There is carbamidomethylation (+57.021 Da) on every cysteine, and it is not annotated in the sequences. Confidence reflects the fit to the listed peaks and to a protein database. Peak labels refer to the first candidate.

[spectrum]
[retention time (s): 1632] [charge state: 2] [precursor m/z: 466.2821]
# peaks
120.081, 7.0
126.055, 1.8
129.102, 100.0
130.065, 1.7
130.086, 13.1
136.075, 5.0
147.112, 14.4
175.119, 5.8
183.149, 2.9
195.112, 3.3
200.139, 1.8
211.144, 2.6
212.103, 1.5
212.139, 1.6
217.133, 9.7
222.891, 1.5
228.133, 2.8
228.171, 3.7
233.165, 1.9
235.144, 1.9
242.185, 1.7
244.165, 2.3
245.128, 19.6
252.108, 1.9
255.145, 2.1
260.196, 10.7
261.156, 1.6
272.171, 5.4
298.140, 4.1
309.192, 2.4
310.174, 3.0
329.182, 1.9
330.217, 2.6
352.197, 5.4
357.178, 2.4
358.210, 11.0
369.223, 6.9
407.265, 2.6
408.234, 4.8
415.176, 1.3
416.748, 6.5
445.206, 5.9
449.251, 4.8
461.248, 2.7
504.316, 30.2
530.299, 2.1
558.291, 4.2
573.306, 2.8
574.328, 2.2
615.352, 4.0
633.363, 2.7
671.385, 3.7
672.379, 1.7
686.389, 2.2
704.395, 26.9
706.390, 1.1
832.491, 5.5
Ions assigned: Imm-F (120.081) | y1-H2O (129.102) | y1-NH3 (130.086) | y1 (147.112) | b2-NH3 (211.144) | b2 (228.171) | y2-H2O (242.185) | y2 (260.196) | int. AEP (298.140) | int. KAE (329.182) | int. PFI (358.210) | y3 (407.265) | y7-NH3 2+ (408.234) | y7 2+ (416.748) | int. AEPF (445.206) | y4 (504.316) | y5-H2O (615.352) | y5 (633.363) | y6-H2O (686.389) | y6 (704.395) | y7 (832.491)
Possible sequences:
#1 VKAEPFIK (confidence 99%)
Molecular formula: C45H74N10O11
Mass error: -4.5 ppm
Backbone bonds with an ion: 7 of 7
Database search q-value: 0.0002
Protein: Eukaryotic translation initiation factor 5 (Eif5, P59325)
Position in protein: 371-378
Organism: Mus musculus
Precursor neutral mass: 930.550 Da
Residues the ladder does not order: none

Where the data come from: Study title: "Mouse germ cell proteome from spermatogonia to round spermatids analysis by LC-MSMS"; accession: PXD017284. Sample source (organism): Mus musculus. The sample: material: male germ cells; fraction: fraction 4. Digestion protease: trypsin. Recorded with HCD fragmentation (instrument: Q Exactive HF).